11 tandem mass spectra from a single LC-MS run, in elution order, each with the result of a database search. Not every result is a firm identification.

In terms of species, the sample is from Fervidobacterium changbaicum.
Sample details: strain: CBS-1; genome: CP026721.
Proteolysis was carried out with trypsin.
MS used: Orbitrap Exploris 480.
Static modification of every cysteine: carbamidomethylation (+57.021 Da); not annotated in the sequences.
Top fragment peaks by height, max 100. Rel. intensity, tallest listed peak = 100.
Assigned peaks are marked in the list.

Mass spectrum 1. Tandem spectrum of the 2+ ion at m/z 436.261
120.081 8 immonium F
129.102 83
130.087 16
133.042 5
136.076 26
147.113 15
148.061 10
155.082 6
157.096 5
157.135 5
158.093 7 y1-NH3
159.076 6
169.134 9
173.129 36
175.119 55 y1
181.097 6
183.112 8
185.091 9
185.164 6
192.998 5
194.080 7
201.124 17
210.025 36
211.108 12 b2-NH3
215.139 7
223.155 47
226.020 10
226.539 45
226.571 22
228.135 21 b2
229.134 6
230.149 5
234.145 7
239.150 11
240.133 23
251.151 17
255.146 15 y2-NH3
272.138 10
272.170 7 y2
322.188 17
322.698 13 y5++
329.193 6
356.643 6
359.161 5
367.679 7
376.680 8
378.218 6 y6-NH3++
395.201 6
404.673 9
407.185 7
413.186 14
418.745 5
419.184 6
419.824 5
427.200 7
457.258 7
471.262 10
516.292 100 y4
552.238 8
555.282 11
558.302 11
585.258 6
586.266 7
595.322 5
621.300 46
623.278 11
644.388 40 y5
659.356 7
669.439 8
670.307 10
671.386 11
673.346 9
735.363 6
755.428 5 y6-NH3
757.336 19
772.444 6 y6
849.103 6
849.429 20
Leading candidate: VQKPFPR
Posterior probability: 80%
Other candidates: other, 20%

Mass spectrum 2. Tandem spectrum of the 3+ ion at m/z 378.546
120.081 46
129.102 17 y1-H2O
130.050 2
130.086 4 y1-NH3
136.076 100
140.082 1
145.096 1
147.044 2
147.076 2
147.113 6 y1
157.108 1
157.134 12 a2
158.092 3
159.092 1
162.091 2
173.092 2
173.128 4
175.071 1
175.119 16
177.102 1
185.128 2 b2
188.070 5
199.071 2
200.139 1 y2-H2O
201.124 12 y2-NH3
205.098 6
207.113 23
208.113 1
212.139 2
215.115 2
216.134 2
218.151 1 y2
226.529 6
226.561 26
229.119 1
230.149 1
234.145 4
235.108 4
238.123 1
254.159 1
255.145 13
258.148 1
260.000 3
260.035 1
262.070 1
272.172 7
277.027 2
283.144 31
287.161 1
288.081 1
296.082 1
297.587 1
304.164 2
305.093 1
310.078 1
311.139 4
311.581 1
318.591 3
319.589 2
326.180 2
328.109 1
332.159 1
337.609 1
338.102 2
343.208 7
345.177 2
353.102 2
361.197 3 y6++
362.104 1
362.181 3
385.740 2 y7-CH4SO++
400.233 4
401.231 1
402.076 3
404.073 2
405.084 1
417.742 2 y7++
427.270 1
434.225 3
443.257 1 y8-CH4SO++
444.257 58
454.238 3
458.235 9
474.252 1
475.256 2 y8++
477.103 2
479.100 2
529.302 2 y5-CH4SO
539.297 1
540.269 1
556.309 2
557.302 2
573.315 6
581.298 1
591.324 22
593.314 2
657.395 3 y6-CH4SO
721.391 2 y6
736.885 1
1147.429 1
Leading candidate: ALDIKEM[+15.9949]VAK
Posterior probability: 65%
Other candidates: other, 35%

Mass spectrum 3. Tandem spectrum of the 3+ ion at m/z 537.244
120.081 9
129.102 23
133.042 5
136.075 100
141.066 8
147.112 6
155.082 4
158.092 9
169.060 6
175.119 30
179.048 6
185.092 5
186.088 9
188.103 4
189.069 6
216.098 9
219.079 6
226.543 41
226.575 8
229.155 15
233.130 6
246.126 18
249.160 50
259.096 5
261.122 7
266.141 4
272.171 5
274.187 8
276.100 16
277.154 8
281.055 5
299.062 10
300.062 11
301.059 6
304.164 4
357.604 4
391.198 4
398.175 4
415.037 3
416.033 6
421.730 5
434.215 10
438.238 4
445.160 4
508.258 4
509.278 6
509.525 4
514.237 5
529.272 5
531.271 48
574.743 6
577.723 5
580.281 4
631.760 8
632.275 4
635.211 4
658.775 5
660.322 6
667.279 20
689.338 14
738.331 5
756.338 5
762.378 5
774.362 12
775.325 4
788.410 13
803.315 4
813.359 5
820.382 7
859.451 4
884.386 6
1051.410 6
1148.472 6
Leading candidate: unassigned

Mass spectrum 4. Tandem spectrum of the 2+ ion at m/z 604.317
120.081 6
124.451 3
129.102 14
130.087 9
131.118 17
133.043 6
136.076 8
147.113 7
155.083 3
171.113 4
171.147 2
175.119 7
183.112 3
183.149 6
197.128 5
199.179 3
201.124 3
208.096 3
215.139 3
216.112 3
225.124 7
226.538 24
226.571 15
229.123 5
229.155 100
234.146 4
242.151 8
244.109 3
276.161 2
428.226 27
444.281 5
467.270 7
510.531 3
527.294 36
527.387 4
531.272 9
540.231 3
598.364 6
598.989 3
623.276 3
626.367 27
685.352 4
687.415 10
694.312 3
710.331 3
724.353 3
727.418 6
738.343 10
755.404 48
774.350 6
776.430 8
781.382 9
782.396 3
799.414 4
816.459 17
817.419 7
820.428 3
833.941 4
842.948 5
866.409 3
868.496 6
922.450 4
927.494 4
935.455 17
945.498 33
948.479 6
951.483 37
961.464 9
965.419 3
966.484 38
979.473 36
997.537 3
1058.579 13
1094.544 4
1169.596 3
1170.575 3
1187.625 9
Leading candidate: no confident match

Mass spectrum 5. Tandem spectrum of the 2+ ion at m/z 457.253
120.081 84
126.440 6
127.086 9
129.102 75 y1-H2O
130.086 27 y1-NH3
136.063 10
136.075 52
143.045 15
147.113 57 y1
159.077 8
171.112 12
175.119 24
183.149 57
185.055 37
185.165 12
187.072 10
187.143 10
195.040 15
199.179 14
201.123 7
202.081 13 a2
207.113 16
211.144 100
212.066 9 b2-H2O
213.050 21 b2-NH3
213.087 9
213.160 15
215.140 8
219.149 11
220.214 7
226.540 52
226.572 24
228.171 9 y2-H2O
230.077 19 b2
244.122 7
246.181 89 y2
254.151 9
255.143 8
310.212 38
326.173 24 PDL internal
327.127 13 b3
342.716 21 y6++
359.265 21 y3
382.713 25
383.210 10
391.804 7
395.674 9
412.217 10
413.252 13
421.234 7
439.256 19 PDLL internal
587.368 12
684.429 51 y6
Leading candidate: DNPDLLVK
Posterior probability: 85%
Other candidates: other, 15%
Chemical formula: C40H68N10O14 | Calculated monoisotopic mass: 912.4916 Da

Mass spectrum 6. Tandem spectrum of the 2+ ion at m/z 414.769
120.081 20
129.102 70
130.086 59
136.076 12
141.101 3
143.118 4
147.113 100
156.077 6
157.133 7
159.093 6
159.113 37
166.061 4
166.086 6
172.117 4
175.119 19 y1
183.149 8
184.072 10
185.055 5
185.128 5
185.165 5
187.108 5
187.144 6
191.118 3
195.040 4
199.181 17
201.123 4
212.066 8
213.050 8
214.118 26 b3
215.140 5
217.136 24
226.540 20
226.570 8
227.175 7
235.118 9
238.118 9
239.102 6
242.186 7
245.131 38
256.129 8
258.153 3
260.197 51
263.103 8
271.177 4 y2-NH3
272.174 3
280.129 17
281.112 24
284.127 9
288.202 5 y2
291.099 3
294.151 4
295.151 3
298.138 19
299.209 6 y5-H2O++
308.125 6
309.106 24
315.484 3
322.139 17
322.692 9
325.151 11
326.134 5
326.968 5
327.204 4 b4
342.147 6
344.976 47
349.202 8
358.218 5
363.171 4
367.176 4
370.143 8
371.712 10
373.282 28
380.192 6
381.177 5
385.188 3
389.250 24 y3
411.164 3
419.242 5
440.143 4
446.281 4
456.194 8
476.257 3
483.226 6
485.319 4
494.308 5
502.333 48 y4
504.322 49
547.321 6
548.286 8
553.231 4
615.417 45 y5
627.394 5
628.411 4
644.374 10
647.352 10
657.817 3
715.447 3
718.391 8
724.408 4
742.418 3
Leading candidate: GGVILTIR
Posterior probability: 70%
Other candidates: other, 30%

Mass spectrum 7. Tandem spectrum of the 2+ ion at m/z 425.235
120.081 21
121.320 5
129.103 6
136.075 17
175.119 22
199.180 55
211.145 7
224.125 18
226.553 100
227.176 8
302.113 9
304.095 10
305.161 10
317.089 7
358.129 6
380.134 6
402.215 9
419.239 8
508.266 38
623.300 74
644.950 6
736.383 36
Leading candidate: no peptide assigned

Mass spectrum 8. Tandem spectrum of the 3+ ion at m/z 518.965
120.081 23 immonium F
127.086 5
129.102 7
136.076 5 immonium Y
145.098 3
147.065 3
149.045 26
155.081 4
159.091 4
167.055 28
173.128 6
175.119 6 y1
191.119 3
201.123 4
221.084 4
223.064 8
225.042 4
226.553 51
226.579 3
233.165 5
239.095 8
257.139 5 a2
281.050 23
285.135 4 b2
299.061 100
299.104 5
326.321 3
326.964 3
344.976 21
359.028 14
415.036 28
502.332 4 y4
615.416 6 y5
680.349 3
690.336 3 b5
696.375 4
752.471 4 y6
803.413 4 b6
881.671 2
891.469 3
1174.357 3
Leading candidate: HFIEYLHLLTLR
Posterior probability: 90%
Chemical formula: C75H115N19O17 | Calculated monoisotopic mass: 1553.8718 Da

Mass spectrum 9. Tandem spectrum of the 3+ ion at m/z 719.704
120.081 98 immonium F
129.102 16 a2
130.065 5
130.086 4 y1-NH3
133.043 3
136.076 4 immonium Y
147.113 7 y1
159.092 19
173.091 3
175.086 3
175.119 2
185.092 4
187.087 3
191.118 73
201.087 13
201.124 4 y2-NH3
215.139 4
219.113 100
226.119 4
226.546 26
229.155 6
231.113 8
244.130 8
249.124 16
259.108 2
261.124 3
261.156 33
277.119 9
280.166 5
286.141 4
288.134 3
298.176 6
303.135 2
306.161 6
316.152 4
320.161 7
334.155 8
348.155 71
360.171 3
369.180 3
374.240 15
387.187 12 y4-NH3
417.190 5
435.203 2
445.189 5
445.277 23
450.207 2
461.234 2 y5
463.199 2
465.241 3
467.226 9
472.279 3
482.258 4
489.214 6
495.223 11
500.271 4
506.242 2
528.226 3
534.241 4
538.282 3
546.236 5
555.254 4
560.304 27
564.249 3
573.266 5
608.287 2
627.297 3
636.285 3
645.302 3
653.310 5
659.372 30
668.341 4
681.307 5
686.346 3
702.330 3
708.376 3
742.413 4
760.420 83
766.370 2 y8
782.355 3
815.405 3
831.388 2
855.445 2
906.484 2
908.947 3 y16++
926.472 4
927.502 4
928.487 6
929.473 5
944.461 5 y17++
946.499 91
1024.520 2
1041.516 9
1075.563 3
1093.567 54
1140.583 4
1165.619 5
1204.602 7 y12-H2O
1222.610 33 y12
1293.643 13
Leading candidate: VGIAFQYRDDILGTFGGEAK
Posterior probability: 35%
Other candidates: other, 65%

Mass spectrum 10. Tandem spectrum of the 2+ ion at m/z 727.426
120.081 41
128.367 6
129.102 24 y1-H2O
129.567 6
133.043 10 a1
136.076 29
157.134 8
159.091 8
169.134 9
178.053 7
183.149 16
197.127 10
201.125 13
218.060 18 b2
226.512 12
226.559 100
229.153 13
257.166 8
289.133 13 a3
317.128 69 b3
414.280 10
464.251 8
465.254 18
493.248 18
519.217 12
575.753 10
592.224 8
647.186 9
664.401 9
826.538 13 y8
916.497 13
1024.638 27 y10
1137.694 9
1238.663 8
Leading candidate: CGVLPTPALAIITK
Posterior probability: 85%
Other candidates: other, 15%
Chemical formula: C66H116N16O18S | Calculated monoisotopic mass: 1452.8374 Da

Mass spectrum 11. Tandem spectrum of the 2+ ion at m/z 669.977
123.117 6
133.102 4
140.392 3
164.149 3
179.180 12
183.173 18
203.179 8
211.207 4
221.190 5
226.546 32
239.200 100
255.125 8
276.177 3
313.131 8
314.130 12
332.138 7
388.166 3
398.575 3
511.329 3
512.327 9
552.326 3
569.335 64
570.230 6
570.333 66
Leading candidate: unassigned